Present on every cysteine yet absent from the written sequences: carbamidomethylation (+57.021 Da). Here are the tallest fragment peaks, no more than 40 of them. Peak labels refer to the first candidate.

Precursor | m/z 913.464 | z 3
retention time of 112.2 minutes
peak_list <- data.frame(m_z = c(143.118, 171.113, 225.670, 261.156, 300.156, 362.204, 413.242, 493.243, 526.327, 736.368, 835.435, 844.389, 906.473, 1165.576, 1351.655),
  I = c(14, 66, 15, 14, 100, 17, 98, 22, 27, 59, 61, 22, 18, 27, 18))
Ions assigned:
| m/z | ion |
|---|---|
| 261.156 | y2 |
| 362.204 | y3 |
| 493.243 | y4 |
| 736.368 | y7 |
| 835.435 | y8 |
| 906.473 | y9 |
| 1165.576 | y11 |
| 171.113 | b2 |
| 300.156 | b3 |
| 413.242 | b4 |
| 526.327 | b5 |
| 143.118 | a2 |
Candidate: GLELIPSENFTSVSVMQAVGSVMTNK
Est. probability: 90%
Mods: none | Formula: C118H196N30O40S2 | Monoisotopic mass: 2737.3667 Da | Matched intensity: 91% | Cleavages seen: 11 of 25 | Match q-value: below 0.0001 | Source protein: Serine hydroxymethyltransferase (LOC101254439, A0A3Q7FCE4) | Location: 77-102 | Taxon: Solanum lycopersicum

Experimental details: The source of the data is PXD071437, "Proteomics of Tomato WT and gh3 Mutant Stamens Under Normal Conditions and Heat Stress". Organism(s): Solanum lycopersicum. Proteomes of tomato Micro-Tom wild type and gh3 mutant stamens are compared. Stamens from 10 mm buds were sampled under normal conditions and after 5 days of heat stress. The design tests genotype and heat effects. Digest: trypsin. Spectra were acquired on Q Exactive.